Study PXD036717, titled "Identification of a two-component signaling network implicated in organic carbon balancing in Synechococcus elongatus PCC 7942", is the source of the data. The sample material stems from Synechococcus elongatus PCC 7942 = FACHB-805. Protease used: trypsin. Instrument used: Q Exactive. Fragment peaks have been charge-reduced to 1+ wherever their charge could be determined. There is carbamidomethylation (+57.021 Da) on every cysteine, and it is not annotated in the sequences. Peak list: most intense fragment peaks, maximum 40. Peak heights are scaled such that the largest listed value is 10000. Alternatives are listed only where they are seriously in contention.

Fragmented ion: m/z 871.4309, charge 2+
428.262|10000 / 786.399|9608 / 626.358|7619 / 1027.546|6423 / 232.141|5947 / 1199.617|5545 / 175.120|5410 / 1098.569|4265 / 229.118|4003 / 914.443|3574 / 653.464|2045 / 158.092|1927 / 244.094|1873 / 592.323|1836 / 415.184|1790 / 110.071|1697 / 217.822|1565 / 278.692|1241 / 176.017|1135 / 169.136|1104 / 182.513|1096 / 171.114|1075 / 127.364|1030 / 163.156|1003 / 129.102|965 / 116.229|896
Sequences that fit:
1) ADIDQTALQCPTPVGR 99%
PTMs: only the fixed ones
Monoisotopic mass: 1740.8465 Da
Precursor mass error: +0.4 ppm
Cleavages seen: 10 of 15
From protein: Asparaginase (Synpcc7942_0166, Q31RX1)
Position in protein: 104-119
Organism: Synechococcus elongatus
Measured neutral mass: 1740.847 Da
What each peak is:
  428.262 y4
  786.399 y7
  626.358 y6
  1027.546 y9
  232.141 y2
  1199.617 y11
  175.120 y1
  1098.569 y10
  229.118 internal DI
  914.443 y8
  158.092 y1-NH3
  244.094 internal DQ
  415.184 b4